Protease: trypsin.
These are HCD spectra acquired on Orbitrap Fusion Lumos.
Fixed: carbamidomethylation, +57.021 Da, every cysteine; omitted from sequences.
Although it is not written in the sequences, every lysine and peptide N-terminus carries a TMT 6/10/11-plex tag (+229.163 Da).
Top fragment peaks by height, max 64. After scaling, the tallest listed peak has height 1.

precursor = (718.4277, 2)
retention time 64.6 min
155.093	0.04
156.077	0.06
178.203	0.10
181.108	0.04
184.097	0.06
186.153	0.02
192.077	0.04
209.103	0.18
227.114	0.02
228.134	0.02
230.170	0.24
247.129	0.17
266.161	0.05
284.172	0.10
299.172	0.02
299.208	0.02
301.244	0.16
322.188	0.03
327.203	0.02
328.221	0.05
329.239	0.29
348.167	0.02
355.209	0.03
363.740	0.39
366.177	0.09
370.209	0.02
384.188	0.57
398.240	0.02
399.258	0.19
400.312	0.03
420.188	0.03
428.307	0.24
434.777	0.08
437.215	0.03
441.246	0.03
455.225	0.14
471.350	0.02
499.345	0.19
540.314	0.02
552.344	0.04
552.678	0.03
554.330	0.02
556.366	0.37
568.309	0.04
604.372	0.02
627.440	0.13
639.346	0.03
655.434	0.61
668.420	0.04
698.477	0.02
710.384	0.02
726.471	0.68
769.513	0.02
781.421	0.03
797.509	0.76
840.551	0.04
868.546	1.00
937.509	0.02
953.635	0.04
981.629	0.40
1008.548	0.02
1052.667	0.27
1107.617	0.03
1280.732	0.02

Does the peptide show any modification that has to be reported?
No modification to report.

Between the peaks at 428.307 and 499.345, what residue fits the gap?
The spacing comes out at 71.038. That corresponds to alanine (A), residue mass 71.037.

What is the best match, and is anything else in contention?
VVAGVLHLGNID (99%)

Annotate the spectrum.
247.13 y2; 781.42 y7; 937.51 y9; 1008.55 y10; 1107.62 y11; 329.24 b1; 428.31 b2; 499.35 b3; 556.37 b4; 655.43 b5; 301.24 a1; 400.31 a2; 471.35 a3; 627.44 a5; 228.13 internal VAG; 327.20 internal VAGV; 398.24 internal LGNI; 230.17 whole tag

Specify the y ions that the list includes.
y2, y7, y9, y10 and y11.